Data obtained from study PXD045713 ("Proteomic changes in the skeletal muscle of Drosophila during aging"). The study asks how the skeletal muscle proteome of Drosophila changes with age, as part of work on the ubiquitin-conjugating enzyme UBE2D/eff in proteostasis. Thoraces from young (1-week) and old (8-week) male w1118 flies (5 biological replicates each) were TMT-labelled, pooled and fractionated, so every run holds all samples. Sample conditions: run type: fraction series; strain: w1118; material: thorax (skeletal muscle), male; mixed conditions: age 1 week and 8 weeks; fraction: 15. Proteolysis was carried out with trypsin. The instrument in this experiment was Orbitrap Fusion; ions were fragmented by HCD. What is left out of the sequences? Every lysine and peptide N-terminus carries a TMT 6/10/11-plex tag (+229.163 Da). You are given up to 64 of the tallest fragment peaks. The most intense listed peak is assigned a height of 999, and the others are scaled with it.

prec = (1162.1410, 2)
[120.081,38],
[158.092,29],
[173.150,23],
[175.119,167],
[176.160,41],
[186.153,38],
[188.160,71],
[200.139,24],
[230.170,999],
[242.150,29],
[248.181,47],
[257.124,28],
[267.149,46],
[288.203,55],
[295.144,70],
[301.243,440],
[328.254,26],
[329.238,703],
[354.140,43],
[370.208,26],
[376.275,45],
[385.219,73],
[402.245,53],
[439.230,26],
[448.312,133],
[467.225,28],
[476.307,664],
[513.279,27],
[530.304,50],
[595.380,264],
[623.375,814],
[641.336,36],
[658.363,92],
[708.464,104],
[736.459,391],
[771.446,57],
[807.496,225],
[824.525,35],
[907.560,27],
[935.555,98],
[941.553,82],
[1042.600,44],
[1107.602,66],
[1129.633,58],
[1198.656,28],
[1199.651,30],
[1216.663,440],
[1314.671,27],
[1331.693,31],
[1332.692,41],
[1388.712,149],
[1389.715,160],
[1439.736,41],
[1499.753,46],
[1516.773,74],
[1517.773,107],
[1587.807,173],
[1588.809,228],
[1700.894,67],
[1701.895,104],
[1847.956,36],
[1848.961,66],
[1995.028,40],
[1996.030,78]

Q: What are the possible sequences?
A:
- VFFIAQGDSSTGIIQQNIR (prob. 0.90)

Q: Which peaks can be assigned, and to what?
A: 120.081 imm. F, 158.092 y1-NH3, 175.119 y1, 230.170 intact tag, 242.150 internal IQ, 257.124 internal QQ, 267.149 internal FF-CO, 288.203 y2, 295.144 internal FF, 301.243 a1, 329.238 b1, 370.208 internal IQQ, 385.219 y3-NH3, 402.245 y3, 448.312 a2, 476.307 b2, 513.279 y4-NH3, 530.304 y4, 595.380 a3, 623.375 b3, 641.336 y5-NH3, 658.363 y5, 708.464 a4, 736.459 b4, 771.446 y6, 807.496 b5, 907.560 a6, 935.555 b6, 941.553 y8, 1042.600 y9, 1107.602 b8, 1129.633 y10, 1198.656 y11-H2O, 1199.651 y11-H2O isotope, 1216.663 y11, 1314.671 y12-NH3, 1331.693 y12, 1332.692 y12 isotope, 1388.712 y13, 1389.715 y13 isotope, 1439.736 b12, 1499.753 y14-NH3, 1516.773 y14, 1517.773 y14 isotope, 1587.807 y15, 1588.809 y15 isotope, 1700.894 y16, 1701.895 y16 isotope, 1847.956 y17, 1848.961 y17 isotope, 1995.028 y18, 1996.030 y18 isotope

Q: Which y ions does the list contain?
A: y1, y2, y3, y4, y5, y6, y8, y9, y10, y11, y12, y13, y14, y15, y16, y17 and y18.

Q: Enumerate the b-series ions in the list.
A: b1, b2, b3, b4, b5, b6, b8 and b12.

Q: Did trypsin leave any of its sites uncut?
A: Missed sites: 0.

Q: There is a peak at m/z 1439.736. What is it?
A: m/z 1439.736 is labelled b12, which refers to the first 12 residues (VFFIAQGDSSTG), charge 1+.